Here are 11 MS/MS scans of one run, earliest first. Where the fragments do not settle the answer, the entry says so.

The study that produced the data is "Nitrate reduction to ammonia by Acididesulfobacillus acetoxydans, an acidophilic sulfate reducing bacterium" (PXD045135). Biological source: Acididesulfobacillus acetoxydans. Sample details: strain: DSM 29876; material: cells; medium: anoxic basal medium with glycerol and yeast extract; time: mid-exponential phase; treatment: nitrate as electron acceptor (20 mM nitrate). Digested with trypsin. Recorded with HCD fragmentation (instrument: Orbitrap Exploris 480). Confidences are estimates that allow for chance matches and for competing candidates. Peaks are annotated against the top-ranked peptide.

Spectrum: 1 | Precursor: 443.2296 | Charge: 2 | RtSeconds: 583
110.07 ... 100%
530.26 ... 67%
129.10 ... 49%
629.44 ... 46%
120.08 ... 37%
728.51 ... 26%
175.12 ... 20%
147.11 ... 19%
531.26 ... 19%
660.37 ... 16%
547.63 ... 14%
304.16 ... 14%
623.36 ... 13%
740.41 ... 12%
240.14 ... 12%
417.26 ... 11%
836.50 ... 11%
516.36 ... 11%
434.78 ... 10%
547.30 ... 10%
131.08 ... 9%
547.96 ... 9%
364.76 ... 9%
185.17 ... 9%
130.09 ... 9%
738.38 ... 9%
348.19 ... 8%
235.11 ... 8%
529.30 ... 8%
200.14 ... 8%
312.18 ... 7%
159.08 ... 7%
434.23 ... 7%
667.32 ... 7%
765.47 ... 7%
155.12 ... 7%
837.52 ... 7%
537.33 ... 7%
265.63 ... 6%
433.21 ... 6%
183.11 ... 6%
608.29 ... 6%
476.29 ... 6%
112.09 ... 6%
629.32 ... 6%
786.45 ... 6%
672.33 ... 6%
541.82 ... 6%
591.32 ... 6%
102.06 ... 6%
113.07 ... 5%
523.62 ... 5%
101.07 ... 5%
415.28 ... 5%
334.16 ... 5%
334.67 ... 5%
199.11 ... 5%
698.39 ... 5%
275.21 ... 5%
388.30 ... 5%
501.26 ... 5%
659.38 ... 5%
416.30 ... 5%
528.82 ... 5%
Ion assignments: 147.11 -> y1 +K, 348.19 -> y3 +NS, 476.29 -> y4 +K, 623.36 -> y5 +F, 312.18 -> y5++, 738.38 -> y6 +D, 129.10 -> y1-H2O, 130.09 -> y1-NH3, 235.11 -> a2, 434.23 -> parent-H2O++, 120.08 -> immonium F
Candidate peptides:
  FDFKNSK - 99%
Chemical formula: C41H60N10O12

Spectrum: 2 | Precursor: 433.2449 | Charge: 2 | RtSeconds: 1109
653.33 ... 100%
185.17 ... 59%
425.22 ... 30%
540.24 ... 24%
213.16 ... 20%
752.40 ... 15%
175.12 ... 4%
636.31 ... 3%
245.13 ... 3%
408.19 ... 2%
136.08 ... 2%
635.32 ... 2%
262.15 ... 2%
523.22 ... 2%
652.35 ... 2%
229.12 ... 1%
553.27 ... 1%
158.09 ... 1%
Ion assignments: 175.12 -> y1 +R, 262.15 -> y2 +S, 425.22 -> y3 +Y, 540.24 -> y4 +D, 653.33 -> y5 +L, 752.40 -> y6 +V, 213.16 -> b2 +LV, 158.09 -> y1-NH3, 245.13 -> y2-NH3, 408.19 -> y3-NH3, 523.22 -> y4-NH3, 635.32 -> y5-H2O, 636.31 -> y5-NH3, 185.17 -> a2, 229.12 -> internal LD, 136.08 -> immonium Y
Candidate peptides:
  LVLDYSR - 99%
Chemical formula: C39H64N10O12

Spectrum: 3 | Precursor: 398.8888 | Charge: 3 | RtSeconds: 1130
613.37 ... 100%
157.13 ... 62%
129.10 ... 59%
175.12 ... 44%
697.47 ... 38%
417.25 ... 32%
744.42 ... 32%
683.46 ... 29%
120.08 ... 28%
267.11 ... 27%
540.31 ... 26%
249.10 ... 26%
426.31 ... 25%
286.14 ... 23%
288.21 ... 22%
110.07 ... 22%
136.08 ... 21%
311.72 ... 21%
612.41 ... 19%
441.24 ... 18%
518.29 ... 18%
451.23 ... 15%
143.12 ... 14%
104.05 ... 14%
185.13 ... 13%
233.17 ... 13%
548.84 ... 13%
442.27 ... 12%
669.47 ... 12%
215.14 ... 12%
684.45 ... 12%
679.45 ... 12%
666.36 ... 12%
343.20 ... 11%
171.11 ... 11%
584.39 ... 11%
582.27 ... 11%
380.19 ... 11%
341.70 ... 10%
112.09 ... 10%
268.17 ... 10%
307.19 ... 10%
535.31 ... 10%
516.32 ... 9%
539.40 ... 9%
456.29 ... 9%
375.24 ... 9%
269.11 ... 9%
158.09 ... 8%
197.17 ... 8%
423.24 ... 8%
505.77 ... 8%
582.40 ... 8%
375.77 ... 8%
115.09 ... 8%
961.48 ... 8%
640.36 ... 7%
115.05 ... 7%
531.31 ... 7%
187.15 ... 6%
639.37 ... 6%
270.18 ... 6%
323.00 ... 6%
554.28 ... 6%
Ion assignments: 175.12 -> y1 +R, 288.21 -> y2 +L, 417.25 -> y3 +E, 516.32 -> y4 +V, 613.37 -> y5 +P, 307.19 -> y5++, 744.42 -> y6 +M, 441.24 -> y7++ +H, 185.13 -> b2 +AL, 451.23 -> b4 +EH, 582.27 -> b5 +M, 158.09 -> y1-NH3, 157.13 -> a2, 423.24 -> a4, 554.28 -> a5, 380.19 -> internal LEH, 104.05 -> immonium M, 110.07 -> immonium H, 112.09 -> immonium R-NH3
Candidate peptides:
  ALEHMPVELR - 90%
Chemical formula: C52H87N15O15S

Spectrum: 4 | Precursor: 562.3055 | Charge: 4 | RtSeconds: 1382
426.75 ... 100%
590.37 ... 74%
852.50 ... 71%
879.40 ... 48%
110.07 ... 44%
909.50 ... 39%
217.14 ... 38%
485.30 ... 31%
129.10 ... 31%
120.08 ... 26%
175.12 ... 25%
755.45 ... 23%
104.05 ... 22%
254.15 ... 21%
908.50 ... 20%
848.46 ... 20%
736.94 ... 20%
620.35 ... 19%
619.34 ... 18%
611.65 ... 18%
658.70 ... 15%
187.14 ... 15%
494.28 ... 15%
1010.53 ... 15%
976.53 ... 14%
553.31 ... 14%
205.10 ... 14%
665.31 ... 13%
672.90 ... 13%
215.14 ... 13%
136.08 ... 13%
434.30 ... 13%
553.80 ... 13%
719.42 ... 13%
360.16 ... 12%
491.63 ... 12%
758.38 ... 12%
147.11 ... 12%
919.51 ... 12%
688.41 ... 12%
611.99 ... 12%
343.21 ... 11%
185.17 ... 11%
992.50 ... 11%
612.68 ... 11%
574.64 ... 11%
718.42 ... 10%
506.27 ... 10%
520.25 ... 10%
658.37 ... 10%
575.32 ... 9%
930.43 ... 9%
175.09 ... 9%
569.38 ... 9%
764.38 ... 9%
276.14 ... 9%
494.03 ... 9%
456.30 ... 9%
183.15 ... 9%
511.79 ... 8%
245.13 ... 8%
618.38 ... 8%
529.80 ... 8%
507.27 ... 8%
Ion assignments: 175.12 -> y1 +R, 485.30 -> y8++, 590.37 -> y10++ +PL, 612.68 -> y15+++, 658.37 -> y16+++ +H, 494.03 -> y16++++, 511.79 -> y17++++ +A, 909.50 -> y15-H2O++, 175.09 -> a2, 104.05 -> immonium M, 110.07 -> immonium H, 136.08 -> immonium Y, 494.28 -> y16++++ isotope, 658.70 -> y16+++ isotope
Candidate peptides:
  MAAHLENYHPLPVTLEVRR - 90%
Chemical formula: C100H160N30O27S
Likely also present: ASLPGEILPAR/2 at m/z 562.33, with 343.21 -> y3, 456.30 -> y4, 569.38 -> y5, 755.45 -> y7, 852.50 -> y8

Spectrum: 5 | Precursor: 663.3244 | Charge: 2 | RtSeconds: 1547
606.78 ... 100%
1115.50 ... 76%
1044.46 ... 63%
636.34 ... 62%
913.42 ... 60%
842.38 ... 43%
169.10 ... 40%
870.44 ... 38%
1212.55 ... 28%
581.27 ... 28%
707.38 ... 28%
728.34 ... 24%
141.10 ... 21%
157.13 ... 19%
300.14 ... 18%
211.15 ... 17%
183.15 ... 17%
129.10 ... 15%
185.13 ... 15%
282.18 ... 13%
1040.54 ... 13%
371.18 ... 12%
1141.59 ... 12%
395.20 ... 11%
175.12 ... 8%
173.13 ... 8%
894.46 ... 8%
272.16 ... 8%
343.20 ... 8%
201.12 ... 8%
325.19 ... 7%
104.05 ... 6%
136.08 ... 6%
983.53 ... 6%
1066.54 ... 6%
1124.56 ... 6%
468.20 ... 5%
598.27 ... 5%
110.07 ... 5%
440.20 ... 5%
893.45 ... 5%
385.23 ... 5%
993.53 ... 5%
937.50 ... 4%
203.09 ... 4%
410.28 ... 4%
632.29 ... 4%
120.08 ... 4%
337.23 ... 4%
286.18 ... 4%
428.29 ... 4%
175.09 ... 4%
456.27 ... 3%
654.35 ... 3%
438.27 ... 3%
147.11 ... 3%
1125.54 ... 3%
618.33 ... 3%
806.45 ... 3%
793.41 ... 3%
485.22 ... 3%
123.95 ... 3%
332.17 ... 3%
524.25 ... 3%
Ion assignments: 175.12 -> y1 +R, 395.20 -> y3 +GY, 524.25 -> y4 +E, 581.27 -> y5 +G, 728.34 -> y6 +F, 842.38 -> y7 +N, 913.42 -> y8 +A, 1044.46 -> y9 +M, 1115.50 -> y10 +A, 1212.55 -> y11 +P, 606.78 -> y11++, 211.15 -> b2 +IP, 282.18 -> b3 +A, 598.27 -> y11-NH3++, 183.15 -> a2, 141.10 -> internal PA-CO, 169.10 -> internal PA, 175.09 -> internal AM-CO, 203.09 -> internal AM, 300.14 -> internal PAM, 371.18 -> internal PAMA, 485.22 -> internal PAMAN, 104.05 -> immonium M, 120.08 -> immonium F, 136.08 -> immonium Y
Candidate peptides:
  IPAMANFGEGYR - 99%
Chemical formula: C59H88N16O17S
Likely also present: ALTGLYAPGSTFK/2 at m/z 663.36, with 147.11 -> y1, 185.13 -> b2, 286.18 -> b3, 343.20 -> b4, 636.34 -> y6, 707.38 -> y7, 870.44 -> y8, 983.53 -> y9, 1040.54 -> y10, 1141.59 -> y11

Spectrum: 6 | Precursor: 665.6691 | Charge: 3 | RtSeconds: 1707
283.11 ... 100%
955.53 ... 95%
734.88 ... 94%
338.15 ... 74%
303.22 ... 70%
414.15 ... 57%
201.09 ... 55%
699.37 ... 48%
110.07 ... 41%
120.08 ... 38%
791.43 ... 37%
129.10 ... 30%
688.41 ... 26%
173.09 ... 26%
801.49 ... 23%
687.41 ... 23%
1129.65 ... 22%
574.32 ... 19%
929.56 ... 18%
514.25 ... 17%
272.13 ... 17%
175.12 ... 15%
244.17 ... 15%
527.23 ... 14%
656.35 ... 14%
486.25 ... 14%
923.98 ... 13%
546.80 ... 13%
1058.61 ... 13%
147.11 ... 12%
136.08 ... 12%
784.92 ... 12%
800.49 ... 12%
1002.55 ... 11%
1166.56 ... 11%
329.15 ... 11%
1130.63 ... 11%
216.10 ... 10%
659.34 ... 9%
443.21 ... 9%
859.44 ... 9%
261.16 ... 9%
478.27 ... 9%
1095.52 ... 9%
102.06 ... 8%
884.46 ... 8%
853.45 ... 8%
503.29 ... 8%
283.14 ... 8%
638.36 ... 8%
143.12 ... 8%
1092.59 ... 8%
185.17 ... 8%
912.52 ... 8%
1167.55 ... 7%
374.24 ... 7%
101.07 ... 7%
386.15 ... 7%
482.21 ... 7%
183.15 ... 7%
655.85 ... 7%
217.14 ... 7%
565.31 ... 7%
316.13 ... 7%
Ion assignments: 175.12 -> y1 +R, 303.22 -> y2 +K, 955.53 -> y8, 478.27 -> y8++, 1092.59 -> y9 +H, 546.80 -> y9++, 655.85 -> y11++ +AF, 699.37 -> y12++ +S, 734.88 -> y13++ +A, 791.43 -> y14++ +L, 283.11 -> b3 +(pyro)-QGN, 414.15 -> b4 +M, 527.23 -> b5 +L, 386.15 -> a4, 443.21 -> internal SAFH, 101.07 -> immonium Q, 102.06 -> immonium E, 110.07 -> immonium H, 120.08 -> immonium F
Candidate peptides:
  (pyro)-QGNMLASAFHPELTPDKR - 99%
Chemical formula: C87H135N25O27S
Likely also present: AEAEQIIAELNK/2 at m/z 664.86, with 147.11 -> y1, 201.09 -> b2, 261.16 -> y2, 272.13 -> b3, 374.24 -> y3, 503.29 -> y4, 574.32 -> y5, 687.41 -> y6, 800.49 -> y7

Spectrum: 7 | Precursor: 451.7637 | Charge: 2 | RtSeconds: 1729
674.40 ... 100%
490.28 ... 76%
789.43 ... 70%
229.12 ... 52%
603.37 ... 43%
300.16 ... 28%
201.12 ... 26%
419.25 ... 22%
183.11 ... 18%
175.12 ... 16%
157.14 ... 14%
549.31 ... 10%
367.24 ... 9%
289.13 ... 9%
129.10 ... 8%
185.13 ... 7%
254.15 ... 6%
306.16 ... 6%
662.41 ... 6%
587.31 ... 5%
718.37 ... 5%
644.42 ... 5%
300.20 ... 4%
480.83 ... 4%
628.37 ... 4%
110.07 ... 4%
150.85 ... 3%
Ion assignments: 175.12 -> y1 +R, 306.16 -> y2 +M, 419.25 -> y3 +L, 490.28 -> y4 +A, 603.37 -> y5 +L, 674.40 -> y6 +A, 789.43 -> y7 +D, 229.12 -> b2 +LD, 300.16 -> b3 +A, 289.13 -> y2-NH3, 201.12 -> a2, 157.14 -> internal AL-CO, 185.13 -> internal AL
Candidate peptides:
  LDALALMR - 99%
Chemical formula: C39H71N11O11S

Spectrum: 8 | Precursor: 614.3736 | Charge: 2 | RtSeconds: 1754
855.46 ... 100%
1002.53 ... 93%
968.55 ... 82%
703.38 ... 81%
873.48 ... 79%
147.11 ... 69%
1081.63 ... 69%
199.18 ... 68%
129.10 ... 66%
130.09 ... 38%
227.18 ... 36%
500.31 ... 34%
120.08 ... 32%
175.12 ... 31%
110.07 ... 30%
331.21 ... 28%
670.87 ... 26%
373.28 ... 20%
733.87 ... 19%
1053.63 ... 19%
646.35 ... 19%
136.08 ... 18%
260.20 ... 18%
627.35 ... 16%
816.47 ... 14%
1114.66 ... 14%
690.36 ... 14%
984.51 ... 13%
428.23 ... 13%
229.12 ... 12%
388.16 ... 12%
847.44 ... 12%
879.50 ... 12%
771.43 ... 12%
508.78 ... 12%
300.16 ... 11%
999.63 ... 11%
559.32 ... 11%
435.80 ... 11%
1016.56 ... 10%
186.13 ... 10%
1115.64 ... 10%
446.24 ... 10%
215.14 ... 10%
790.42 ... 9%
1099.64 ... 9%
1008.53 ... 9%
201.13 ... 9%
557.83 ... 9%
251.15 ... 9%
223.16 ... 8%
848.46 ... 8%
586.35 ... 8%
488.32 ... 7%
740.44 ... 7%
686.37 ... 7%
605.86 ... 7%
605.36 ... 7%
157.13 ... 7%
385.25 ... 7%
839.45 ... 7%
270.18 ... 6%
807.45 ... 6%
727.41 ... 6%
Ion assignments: 147.11 -> y1 +K, 260.20 -> y2 +L, 373.28 -> y3 +L, 435.80 -> y7++, 999.63 -> y8 +E, 500.31 -> y8++, 1114.66 -> y9 +D, 557.83 -> y9++, 229.12 -> b2 +LD, 627.35 -> b5 +ELR, 740.44 -> b6 +L, 855.46 -> b7 +D, 428.23 -> b7++, 968.55 -> b8 +L, 1081.63 -> b9 +L, 129.10 -> y1-H2O, 130.09 -> y1-NH3, 201.13 -> a2, 1053.63 -> a9, 605.36 -> parent-H2O++, 605.86 -> parent-NH3++
Candidate peptides:
  LDELRLDLLK - 99%
Chemical formula: C55H98N14O17
Likely also present: LLEGLGSLDGVR/2 at m/z 614.85, with 175.12 -> y1, 227.18 -> b2, 331.21 -> y3, 446.24 -> y4, 559.32 -> y5, 646.35 -> y6, 703.38 -> y7, 816.47 -> y8, 873.48 -> y9, 1002.53 -> y10

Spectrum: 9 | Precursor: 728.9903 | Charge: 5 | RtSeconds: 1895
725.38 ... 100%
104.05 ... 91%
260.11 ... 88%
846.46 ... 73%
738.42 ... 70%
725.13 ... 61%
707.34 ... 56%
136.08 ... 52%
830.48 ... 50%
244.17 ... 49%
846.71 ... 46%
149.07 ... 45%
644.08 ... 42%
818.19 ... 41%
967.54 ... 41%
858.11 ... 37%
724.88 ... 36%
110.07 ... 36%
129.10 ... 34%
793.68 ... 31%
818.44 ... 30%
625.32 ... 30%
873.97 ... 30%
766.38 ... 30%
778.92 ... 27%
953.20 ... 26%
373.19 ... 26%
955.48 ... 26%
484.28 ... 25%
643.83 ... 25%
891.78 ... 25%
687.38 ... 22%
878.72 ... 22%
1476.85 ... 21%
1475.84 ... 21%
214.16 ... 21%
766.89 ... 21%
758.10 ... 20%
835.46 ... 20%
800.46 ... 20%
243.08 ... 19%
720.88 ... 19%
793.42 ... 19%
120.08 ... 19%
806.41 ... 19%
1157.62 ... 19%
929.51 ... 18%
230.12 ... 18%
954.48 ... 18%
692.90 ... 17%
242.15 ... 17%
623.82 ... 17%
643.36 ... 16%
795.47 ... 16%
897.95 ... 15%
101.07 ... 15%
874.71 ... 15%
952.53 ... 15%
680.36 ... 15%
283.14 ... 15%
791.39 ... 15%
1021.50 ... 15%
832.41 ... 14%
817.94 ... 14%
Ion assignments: 244.17 -> y2 +PK, 830.48 -> y7, 967.54 -> y8 +H, 484.28 -> y8++, 1475.84 -> y13, 738.42 -> y13++, 260.11 -> b2 +MQ, 373.19 -> b3 +L, 129.10 -> y1-H2O, 243.08 -> b2-NH3, 725.38 -> parent-H2O^5, 283.14 -> internal PAN, 101.07 -> immonium Q, 104.05 -> immonium M, 110.07 -> immonium H, 136.08 -> immonium Y, 1476.85 -> y13 isotope
Candidate peptides:
  MQLVNEAPSDREPHYATIIPANLIHPLNVYPK - 60%
  anything else - 40%
Likely also present: RVDKVNAGENYIGDVKDIELGDLVQR/4 at m/z 729.64, with 687.38 -> y6, 800.46 -> y7, 929.51 -> y8, 1157.62 -> y10

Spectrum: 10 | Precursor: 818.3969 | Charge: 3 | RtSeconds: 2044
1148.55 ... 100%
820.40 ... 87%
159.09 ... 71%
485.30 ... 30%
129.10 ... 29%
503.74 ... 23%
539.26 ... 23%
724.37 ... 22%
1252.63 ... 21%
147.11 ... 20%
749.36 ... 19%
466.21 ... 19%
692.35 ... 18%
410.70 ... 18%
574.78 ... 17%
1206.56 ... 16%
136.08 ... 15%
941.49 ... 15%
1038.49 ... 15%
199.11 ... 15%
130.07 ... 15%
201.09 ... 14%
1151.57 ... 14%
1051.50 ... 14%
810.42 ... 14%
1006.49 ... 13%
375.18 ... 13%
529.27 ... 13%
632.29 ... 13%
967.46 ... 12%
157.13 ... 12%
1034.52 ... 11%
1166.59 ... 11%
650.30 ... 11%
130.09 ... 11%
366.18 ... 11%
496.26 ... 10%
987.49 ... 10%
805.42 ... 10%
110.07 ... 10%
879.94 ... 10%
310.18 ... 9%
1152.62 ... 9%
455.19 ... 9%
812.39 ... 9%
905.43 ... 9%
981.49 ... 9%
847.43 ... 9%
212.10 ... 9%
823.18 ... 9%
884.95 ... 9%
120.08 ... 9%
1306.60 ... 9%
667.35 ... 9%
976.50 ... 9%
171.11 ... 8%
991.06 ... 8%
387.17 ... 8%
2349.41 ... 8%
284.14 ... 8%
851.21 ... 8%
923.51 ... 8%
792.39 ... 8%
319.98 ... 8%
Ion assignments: 147.11 -> y1 +K, 529.27 -> y5, 692.35 -> y6 +Y, 805.42 -> y7 +L, 1051.50 -> y9 +DM, 1148.55 -> y10 +P, 574.78 -> y10++, 466.21 -> b5, 650.30 -> b7 +PS, 749.36 -> b8 +V, 375.18 -> b8++, 820.40 -> b9 +A, 410.70 -> b9++, 1006.49 -> b10 +W, 503.74 -> b10++, 539.26 -> b11++ +A, 1206.56 -> b12 +E, 129.10 -> y1-H2O, 130.09 -> y1-NH3, 632.29 -> b7-H2O, 366.18 -> b8-H2O++, 812.39 -> parent-H2O+++, 171.11 -> internal VA, 201.09 -> internal AE, 212.10 -> internal NP, 387.17 -> internal WAE, 110.07 -> immonium H, 136.08 -> immonium Y, 159.09 -> immonium W
Candidate peptides:
  HAAADPSVAWAEVPDMLYGNNPK - 99%
Chemical formula: C109H161N29O34S

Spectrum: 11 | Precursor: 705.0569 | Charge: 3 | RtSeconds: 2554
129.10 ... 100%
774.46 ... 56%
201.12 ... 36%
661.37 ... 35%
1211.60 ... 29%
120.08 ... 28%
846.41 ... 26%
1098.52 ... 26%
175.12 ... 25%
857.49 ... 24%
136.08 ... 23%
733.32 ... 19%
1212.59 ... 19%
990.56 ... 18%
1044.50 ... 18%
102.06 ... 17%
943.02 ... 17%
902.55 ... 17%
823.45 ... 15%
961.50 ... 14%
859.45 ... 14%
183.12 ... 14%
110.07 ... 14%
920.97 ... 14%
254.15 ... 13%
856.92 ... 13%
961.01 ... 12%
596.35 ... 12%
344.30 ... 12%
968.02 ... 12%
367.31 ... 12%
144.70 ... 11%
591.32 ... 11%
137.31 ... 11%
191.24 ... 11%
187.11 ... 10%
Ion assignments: 175.12 -> y1 +R, 661.37 -> y5, 774.46 -> y6 +I, 902.55 -> y7 +K, 943.02 -> y16++, 1098.52 -> b10, 1211.60 -> b11 +L, 856.92 -> b15++, 990.56 -> y17-H2O++, 961.01 -> b17-H2O++, 961.50 -> b17-NH3++, 201.12 -> a2, 102.06 -> immonium E
Candidate peptides:
  DIDDVRESPALKIMELLR - 90%
Chemical formula: C91H157N25O30S